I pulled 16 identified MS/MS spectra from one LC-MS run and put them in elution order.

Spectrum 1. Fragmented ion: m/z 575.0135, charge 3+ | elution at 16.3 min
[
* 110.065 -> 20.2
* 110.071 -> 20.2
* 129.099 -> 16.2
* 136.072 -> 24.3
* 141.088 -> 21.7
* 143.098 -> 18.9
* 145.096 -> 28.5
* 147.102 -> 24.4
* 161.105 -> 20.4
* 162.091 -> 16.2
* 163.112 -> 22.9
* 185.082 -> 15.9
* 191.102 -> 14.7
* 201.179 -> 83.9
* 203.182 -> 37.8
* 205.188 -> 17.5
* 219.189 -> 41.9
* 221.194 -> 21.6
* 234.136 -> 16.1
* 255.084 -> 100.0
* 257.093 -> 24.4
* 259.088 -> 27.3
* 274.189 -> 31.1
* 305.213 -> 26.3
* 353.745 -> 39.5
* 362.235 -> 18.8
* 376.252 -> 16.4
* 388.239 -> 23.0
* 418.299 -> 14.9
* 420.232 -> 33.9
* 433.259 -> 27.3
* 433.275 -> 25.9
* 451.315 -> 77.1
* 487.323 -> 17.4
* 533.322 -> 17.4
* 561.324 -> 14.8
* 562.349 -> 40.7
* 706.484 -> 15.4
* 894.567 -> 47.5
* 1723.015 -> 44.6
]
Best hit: (itraq8)-QQLIDDVRK(itraq8)
Certainty: 0.90
Precursor error: -3.6 ppm
Backbone bonds with an ion: 3 of 8
Observed mass: 1722.019 Da
Explained peaks:
- y1 +K(itraq8), 451.315
- y3 +VR, 706.484
- y3^2, 353.745
- y7^3, 388.239
- b2 +(itraq8)-QQ, 561.324
- parent, 1723.015
- intact tag, 305.213

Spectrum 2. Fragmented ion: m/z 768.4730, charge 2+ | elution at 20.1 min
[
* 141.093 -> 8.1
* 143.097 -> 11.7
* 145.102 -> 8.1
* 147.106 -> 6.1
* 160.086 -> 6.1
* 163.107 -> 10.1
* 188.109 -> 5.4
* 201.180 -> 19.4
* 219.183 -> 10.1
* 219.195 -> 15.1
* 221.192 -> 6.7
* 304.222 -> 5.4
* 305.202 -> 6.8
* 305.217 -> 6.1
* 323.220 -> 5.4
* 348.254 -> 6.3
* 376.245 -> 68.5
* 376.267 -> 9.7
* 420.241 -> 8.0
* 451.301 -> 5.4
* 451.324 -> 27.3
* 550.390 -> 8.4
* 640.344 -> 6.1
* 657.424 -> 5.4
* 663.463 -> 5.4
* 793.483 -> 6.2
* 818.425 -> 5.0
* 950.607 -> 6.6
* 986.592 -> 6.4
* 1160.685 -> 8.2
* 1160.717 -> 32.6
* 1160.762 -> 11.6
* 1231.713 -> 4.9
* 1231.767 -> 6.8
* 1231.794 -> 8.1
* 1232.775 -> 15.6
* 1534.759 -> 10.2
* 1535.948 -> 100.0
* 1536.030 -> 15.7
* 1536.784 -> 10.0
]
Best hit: (itraq8)-APIAESLVK(itraq8)
Certainty: 0.99
Precursor error: -14.9 ppm
Backbone bonds with an ion: 5 of 8
Observed mass: 1534.931 Da
Explained peaks:
- y1 +K(itraq8), 451.324
- y2 +V, 550.390
- y3 +L, 663.463
- y8, 1160.717
- b1 +(itraq8)-A, 376.245
- b4 +PIA, 657.424
- b7 +ESL, 986.592
- a1, 348.254

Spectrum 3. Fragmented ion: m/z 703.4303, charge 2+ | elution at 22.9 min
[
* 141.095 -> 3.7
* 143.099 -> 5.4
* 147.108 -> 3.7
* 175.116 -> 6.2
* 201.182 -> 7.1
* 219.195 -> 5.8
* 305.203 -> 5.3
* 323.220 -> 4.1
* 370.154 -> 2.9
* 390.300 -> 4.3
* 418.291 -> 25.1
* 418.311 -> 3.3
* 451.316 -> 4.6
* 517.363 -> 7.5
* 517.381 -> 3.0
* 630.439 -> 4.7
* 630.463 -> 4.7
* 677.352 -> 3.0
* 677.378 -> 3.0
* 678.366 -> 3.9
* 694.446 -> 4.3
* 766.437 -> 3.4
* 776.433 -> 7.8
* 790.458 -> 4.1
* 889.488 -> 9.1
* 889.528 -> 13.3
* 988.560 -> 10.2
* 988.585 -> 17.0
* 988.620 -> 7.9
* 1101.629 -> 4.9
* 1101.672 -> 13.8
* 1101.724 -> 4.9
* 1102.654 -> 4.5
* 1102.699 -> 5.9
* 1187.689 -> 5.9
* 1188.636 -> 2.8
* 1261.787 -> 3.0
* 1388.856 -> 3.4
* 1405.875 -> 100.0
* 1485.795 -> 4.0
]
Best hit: (itraq8)-LVLVGSTGTVR
Certainty: 0.99
Precursor error: -10.4 ppm
Backbone bonds with an ion: 5 of 10
Observed mass: 1404.846 Da
Explained peaks:
- y1 +R, 175.116
- y7, 677.352
- y8 +V, 776.433
- y9 +L, 889.528
- y10 +V, 988.585
- b1 +(itraq8)-L, 418.291
- b2 +V, 517.363
- b3 +L, 630.439
- a1, 390.300
- parent-H2O^2, 694.446

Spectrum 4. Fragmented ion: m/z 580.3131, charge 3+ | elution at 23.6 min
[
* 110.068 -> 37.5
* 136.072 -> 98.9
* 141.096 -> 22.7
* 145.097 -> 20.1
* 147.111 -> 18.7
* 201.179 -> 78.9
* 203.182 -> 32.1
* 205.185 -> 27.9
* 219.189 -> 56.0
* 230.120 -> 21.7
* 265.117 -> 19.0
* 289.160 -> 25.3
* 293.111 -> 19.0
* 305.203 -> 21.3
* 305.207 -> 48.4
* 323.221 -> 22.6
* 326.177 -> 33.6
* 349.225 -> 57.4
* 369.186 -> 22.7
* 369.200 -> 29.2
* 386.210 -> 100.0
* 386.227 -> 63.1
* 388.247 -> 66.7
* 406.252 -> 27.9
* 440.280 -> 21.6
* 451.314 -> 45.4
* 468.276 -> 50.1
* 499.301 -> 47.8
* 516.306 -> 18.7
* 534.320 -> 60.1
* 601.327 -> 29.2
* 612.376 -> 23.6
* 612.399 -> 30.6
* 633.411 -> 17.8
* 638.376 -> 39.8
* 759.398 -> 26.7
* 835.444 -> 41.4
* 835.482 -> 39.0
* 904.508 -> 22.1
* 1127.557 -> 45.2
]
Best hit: (itraq8)-TQVSDYELIPGGR
Certainty: 0.99
Precursor error: -1.7 ppm
Backbone bonds with an ion: 6 of 12
Observed mass: 1737.917 Da
Explained peaks:
- y3 +GGR, 289.160
- y4 +P, 386.210
- y5 +I, 499.301
- y6 +L, 612.376
- b2 +(itraq8)-TQ, 534.320
- b5 +VSD, 835.444
- b7 +YE, 1127.557
- y4-NH3, 369.186
- b2-H2O, 516.306

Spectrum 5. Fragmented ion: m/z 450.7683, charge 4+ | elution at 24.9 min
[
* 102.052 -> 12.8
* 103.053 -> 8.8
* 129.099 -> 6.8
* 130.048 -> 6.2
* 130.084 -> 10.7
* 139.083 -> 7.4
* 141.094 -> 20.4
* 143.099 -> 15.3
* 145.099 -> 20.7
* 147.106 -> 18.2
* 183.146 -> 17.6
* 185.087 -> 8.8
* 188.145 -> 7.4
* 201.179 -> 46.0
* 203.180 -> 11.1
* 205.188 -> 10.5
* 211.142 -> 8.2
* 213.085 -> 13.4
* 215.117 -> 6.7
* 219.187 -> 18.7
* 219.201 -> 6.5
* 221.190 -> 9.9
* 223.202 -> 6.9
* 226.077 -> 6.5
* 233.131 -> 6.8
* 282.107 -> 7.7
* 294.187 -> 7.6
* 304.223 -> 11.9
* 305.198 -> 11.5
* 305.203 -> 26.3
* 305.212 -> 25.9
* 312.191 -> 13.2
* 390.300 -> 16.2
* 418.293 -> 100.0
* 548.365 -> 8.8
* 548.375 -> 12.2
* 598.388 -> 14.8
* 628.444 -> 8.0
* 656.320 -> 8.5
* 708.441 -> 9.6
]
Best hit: (itraq8)-LPLTTNEEFK(itraq8)
Certainty: 0.90
Precursor error: +8.4 ppm
Backbone bonds with an ion: 3 of 9
Observed mass: 1799.044 Da
Explained peaks:
- y2 +FK(itraq8), 598.388
- b1 +(itraq8)-L, 418.293
- b3 +PL, 628.444
- a1, 390.300
- int. PLT, 312.191
- int. PLTTNE, 656.320
- intact tag, 305.212

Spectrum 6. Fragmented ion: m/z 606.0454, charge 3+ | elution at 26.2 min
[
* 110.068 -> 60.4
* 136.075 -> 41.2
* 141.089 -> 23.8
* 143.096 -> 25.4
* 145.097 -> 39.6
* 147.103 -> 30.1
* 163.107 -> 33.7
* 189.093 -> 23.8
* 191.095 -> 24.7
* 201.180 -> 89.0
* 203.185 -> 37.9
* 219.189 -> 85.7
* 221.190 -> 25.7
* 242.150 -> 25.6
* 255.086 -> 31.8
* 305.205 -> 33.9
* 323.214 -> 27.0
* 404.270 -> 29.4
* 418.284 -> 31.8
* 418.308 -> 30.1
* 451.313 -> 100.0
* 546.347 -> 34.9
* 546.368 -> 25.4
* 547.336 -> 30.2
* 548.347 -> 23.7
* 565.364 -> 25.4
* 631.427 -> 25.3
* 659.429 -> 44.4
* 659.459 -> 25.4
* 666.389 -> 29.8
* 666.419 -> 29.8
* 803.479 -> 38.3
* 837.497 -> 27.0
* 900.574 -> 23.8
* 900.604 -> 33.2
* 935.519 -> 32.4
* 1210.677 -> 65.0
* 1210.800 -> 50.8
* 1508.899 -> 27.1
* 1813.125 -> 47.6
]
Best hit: (itraq8)-LQILQIHTNK(itraq8)
Certainty: 0.99
Precursor error: -2.6 ppm
Backbone bonds with an ion: 7 of 9
Observed mass: 1815.114 Da
Explained peaks:
- y1 +K(itraq8), 451.313
- y2 +N, 565.364
- y3 +T, 666.419
- y4 +H, 803.479
- b2 +(itraq8)-LQ, 546.347
- b3 +I, 659.429
- b5 +LQ, 900.574
- a3, 631.427
- immonium H, 110.068

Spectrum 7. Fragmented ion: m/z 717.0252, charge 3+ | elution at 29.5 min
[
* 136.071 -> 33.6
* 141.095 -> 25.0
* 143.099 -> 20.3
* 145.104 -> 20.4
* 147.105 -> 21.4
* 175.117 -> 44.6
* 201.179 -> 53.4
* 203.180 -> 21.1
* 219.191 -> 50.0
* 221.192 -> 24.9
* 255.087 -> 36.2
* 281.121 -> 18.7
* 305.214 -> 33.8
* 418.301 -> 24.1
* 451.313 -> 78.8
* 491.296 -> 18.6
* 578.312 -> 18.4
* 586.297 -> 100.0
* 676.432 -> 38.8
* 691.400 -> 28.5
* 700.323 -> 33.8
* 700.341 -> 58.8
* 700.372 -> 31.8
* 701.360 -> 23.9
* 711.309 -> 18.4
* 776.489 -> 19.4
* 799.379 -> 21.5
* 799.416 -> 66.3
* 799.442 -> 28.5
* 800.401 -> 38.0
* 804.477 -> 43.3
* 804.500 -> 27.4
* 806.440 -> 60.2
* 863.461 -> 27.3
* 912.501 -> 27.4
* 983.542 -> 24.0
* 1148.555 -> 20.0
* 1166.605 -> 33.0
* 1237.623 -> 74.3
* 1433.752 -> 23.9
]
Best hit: (itraq8)-WSIDGSTDAIVNPANER
Certainty: 0.99
Precursor error: -10.1 ppm
Backbone bonds with an ion: 10 of 16
Observed mass: 2148.054 Da
Explained peaks:
- y1 +R, 175.117
- y5, 586.297
- y6 +N, 700.341
- y7 +V, 799.416
- y8 +I, 912.501
- y9 +A, 983.542
- b1 +(itraq8)-W, 491.296
- b3 +SI, 691.400
- b4 +D, 806.440
- b5 +G, 863.461
- b9, 1237.623
- b8-H2O, 1148.555
- intact tag, 305.214

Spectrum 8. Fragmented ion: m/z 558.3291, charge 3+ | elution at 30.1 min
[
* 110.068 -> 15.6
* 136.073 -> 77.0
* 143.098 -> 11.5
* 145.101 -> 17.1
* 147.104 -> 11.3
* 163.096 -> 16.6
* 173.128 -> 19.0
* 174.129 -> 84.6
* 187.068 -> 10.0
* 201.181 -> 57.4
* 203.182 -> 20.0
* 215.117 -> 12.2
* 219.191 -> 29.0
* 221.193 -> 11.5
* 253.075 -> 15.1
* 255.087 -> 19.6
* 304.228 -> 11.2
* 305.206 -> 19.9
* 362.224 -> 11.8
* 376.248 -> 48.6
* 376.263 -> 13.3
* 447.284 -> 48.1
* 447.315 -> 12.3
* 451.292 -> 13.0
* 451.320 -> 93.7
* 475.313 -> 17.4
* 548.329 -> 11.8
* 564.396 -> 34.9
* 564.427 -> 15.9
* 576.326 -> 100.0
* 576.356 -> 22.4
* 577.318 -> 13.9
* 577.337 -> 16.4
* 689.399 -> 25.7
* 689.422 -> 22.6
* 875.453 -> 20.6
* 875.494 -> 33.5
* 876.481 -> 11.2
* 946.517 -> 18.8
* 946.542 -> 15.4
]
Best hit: (itraq8)-AAELADAYLK(itraq8)
Certainty: 0.95
Precursor error: -0.1 ppm
Backbone bonds with an ion: 8 of 9
Observed mass: 1671.965 Da
Explained peaks:
- y1 +K(itraq8), 451.320
- y2 +L, 564.396
- b1 +(itraq8)-A, 376.248
- b2 +A, 447.284
- b3 +E, 576.326
- b4 +L, 689.422
- b6 +AD, 875.494
- b7 +A, 946.517
- a3, 548.329
- immonium Y, 136.073

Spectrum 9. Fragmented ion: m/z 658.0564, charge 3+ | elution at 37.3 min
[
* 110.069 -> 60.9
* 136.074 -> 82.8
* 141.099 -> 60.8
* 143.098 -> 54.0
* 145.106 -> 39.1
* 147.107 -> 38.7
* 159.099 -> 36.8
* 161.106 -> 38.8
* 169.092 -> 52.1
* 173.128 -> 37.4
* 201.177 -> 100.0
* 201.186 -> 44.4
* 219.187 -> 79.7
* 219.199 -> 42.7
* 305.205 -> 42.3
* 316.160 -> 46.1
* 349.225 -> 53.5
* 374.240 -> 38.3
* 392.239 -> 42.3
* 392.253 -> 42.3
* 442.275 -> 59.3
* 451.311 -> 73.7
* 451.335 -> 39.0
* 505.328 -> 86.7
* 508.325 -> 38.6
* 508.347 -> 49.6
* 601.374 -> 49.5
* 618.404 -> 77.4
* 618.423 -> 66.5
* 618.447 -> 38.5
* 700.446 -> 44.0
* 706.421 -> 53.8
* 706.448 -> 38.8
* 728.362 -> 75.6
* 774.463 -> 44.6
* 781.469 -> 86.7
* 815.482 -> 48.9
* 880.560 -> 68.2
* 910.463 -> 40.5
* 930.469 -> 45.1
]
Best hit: (itraq8)-SILYVPAFAPTGK(itraq8)
Certainty: 0.99
Precursor error: -9.2 ppm
Backbone bonds with an ion: 8 of 12
Observed mass: 1971.147 Da
Explained peaks:
- y1 +K(itraq8), 451.311
- y2 +G, 508.347
- y4 +PT, 706.448
- b1 +(itraq8)-S, 392.239
- b2 +I, 505.328
- b3 +L, 618.404
- b4 +Y, 781.469
- b5 +V, 880.560
- immonium Y, 136.074

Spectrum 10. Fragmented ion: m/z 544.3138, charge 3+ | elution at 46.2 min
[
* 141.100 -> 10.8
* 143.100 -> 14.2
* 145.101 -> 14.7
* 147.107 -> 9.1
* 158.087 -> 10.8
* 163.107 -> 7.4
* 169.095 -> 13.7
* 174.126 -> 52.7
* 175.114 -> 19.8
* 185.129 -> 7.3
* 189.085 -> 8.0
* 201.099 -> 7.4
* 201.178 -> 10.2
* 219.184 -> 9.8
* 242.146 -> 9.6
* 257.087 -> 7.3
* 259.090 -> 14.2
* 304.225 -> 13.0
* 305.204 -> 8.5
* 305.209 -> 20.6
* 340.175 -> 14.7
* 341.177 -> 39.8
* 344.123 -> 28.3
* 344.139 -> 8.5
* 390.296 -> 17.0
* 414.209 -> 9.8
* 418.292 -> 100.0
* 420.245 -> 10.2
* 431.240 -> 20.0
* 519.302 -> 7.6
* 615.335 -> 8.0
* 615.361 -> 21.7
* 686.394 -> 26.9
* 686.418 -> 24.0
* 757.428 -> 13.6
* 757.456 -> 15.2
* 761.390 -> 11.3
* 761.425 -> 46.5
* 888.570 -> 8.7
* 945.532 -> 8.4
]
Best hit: (itraq8)-LPMDLAAAIQAGR
Certainty: 0.99
Precursor error: +1.0 ppm
Backbone bonds with an ion: 6 of 12
Observed mass: 1629.920 Da
Explained peaks:
- y4, 431.240
- y6 +AI, 615.361
- y7 +A, 686.394
- y8 +A, 757.428
- b1 +(itraq8)-L, 418.292
- b4 +PMD, 761.425
- b6 +LA, 945.532
- y4-NH3, 414.209
- a1, 390.296

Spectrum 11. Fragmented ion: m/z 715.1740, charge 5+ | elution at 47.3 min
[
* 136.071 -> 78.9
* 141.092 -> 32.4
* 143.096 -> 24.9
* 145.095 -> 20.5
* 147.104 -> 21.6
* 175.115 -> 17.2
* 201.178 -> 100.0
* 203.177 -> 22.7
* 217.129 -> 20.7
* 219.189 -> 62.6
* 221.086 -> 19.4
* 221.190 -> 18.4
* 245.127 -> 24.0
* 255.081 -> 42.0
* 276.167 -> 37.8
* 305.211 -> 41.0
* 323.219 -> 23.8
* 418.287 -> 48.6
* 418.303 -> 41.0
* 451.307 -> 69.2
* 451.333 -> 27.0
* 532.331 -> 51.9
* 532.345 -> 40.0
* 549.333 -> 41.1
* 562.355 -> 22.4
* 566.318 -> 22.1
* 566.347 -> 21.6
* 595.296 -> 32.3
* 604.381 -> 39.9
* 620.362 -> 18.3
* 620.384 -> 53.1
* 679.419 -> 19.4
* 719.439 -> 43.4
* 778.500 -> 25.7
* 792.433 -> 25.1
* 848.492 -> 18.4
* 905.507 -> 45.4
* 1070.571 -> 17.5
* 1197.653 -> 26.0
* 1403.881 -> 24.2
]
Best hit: (itraq8)-LMAVEGYEMVSTDEK(itraq8)EEPFVLDK(itraq8)
Certainty: 0.90
Precursor error: -7.5 ppm
Backbone bonds with an ion: 10 of 22
Observed mass: 3570.834 Da
Explained peaks:
- y2 +DK(itraq8), 566.347
- y3 +L, 679.419
- y4 +V, 778.500
- y15^3, 792.433
- b1 +(itraq8)-L, 418.303
- b2 +M, 549.333
- b3 +A, 620.384
- b4 +V, 719.439
- b5 +E, 848.492
- b6 +G, 905.507
- intact tag, 305.211

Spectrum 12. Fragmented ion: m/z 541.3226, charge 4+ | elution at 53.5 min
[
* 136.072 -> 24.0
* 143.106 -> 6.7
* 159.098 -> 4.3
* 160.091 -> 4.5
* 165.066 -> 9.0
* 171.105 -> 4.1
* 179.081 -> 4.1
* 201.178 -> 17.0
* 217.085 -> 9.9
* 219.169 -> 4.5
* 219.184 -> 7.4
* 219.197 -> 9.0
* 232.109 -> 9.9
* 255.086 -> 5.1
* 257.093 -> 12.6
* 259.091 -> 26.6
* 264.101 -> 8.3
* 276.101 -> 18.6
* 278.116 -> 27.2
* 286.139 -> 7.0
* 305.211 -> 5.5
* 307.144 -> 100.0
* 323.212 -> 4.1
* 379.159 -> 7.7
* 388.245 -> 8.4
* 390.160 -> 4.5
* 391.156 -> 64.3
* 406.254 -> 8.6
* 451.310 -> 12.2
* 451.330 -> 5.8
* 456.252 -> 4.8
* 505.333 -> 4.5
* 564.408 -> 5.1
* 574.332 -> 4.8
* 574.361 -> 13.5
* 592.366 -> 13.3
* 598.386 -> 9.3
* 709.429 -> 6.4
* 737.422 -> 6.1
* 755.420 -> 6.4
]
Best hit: (itraq8)-TVSYLGDLGLLQFK(itraq8)
Certainty: 0.90
Precursor error: +0.2 ppm
Backbone bonds with an ion: 6 of 13
Observed mass: 2161.261 Da
Explained peaks:
- y1 +K(itraq8), 451.310
- y2 +F, 598.386
- b1 +(itraq8)-T, 406.254
- b2 +V, 505.333
- b3 +S, 592.366
- b4 +Y, 755.420
- y3-NH3, 709.429
- b3-H2O, 574.361
- b4-H2O, 737.422
- intact tag, 305.211

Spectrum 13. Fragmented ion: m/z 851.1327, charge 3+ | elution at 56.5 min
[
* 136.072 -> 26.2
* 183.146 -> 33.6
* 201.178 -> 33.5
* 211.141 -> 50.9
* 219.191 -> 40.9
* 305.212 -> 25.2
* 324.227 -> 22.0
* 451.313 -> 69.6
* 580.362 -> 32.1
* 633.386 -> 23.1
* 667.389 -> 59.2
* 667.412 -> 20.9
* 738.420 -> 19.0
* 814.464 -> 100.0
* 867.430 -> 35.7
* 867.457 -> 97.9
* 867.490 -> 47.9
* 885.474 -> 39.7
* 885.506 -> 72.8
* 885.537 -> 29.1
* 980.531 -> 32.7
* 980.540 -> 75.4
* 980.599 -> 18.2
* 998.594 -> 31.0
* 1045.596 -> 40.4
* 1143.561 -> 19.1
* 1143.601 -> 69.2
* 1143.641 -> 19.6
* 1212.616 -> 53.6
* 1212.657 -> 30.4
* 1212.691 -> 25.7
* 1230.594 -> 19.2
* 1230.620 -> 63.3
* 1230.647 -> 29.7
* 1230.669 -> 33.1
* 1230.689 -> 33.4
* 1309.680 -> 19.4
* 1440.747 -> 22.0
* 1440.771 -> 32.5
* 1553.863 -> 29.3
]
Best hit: (itraq8)-TFGQEIYSPLLLAFSEK(itraq8)
Certainty: 0.99
Precursor error: -16.9 ppm
Backbone bonds with an ion: 12 of 16
Observed mass: 2550.376 Da
Explained peaks:
- y1 +K(itraq8), 451.313
- y2 +E, 580.362
- y3 +S, 667.389
- y4 +F, 814.464
- y5 +A, 885.506
- y6 +L, 998.594
- b4, 738.420
- b5 +E, 867.457
- b6 +I, 980.540
- b7 +Y, 1143.601
- b8 +S, 1230.620
- b10 +PL, 1440.771
- b11 +L, 1553.863
- y5-H2O, 867.490
- b8-H2O, 1212.616
- b9-H2O, 1309.680
- int. PLL, 324.227
- intact tag, 305.212

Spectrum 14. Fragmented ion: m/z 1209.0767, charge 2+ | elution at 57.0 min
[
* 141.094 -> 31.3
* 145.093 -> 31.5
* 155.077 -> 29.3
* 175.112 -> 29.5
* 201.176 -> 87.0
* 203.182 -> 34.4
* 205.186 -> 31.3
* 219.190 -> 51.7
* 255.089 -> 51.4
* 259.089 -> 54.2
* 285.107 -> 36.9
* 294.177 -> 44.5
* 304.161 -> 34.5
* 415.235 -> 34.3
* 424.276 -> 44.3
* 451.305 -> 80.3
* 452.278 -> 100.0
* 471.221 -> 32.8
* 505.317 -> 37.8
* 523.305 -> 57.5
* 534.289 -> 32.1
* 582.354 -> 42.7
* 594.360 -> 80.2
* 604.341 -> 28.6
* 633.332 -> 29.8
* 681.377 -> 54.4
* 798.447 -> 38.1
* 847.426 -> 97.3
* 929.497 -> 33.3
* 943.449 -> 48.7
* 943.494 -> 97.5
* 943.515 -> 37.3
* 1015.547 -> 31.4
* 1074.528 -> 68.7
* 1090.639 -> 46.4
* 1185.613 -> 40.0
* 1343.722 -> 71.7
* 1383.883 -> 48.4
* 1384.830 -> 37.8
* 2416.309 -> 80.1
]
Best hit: (itraq8)-FAASFDMPGFLMSEMK(itraq8)
Certainty: 0.90
Precursor error: -29.0 ppm
Backbone bonds with an ion: 8 of 15
Observed mass: 2416.139 Da
Explained peaks:
- y2 +MK(itraq8), 582.354
- y4 +SE, 798.447
- y5 +M, 929.497
- y9, 1343.722
- b1 +(itraq8)-F, 452.278
- b3 +AA, 594.360
- b4 +S, 681.377
- b6 +FD, 943.494
- b7 +M, 1074.528
- b2-H2O, 505.317
- int. PGFL, 415.235

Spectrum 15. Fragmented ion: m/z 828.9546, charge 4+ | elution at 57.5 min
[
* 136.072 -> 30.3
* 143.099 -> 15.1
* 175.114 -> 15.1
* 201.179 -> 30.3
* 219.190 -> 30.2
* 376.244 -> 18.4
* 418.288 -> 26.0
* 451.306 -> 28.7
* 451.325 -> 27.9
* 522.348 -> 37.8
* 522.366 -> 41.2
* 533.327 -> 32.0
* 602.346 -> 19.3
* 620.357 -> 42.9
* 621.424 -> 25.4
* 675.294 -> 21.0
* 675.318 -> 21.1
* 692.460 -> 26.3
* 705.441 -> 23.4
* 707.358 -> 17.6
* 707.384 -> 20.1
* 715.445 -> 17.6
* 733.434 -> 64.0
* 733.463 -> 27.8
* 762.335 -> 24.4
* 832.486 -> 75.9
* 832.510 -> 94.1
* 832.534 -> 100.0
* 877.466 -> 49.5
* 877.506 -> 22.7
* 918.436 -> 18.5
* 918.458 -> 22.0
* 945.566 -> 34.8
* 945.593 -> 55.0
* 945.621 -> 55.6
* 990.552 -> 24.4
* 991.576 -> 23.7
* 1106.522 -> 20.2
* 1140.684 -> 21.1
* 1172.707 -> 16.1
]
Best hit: (itraq8)-LDSLVIIGGVTSNTDAAQLAETFAVAK(itraq8)
Certainty: 0.90
Precursor error: -16.4 ppm
Backbone bonds with an ion: 10 of 26
Observed mass: 3311.789 Da
Explained peaks:
- y1 +K(itraq8), 451.325
- y2 +A, 522.348
- y3 +V, 621.424
- y4 +A, 692.460
- b2 +(itraq8)-LD, 533.327
- b3 +S, 620.357
- b4 +L, 733.434
- b5 +V, 832.510
- b6 +I, 945.593
- b9 +IGG, 1172.707
- b3-H2O, 602.346
- a4, 705.441

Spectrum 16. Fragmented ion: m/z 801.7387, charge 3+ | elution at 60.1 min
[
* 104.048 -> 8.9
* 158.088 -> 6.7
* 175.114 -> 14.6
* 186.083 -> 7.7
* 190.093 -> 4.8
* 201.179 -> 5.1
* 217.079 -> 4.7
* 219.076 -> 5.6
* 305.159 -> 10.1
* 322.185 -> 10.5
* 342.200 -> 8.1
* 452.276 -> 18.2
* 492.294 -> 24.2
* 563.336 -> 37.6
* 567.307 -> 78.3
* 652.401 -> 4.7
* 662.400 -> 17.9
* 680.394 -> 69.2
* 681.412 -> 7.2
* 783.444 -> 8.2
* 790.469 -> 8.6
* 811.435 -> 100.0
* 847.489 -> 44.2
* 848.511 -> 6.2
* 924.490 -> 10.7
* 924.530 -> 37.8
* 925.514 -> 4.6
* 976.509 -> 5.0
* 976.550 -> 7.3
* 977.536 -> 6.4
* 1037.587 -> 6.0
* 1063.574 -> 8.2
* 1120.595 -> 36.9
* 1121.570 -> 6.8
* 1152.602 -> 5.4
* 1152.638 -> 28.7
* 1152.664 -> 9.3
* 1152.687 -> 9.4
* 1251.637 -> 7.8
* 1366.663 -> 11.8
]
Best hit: (itraq8)-FDLMLLDMGSEGQVAGLFR
Certainty: 0.99
Precursor error: -14.1 ppm
Backbone bonds with an ion: 16 of 18
Observed mass: 2402.194 Da
Explained peaks:
- y2 +FR, 322.185
- y4 +GL, 492.294
- y5 +A, 563.336
- y6 +V, 662.400
- y7 +Q, 790.469
- y8 +G, 847.489
- y9 +E, 976.509
- y10 +S, 1063.574
- y11 +G, 1120.595
- y12 +M, 1251.637
- y13 +D, 1366.663
- b1 +(itraq8)-F, 452.276
- b2 +D, 567.307
- b3 +L, 680.394
- b4 +M, 811.435
- b5 +L, 924.530
- b6 +L, 1037.587
- b7 +D, 1152.638
- y2-NH3, 305.159
- a3, 652.401
- a4, 783.444

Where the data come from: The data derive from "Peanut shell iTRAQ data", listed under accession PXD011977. In terms of species, the sample is from Arachis hypogaea. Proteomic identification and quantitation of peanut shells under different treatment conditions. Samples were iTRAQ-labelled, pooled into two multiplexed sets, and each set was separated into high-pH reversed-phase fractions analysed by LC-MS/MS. Sample conditions: run type: fraction series; material: shell; extract: high-pH reversed-phase peptide fraction; itraq channels: mixed treatment conditions. enzyme=trypsin. These spectra were measured on TripleTOF 5600.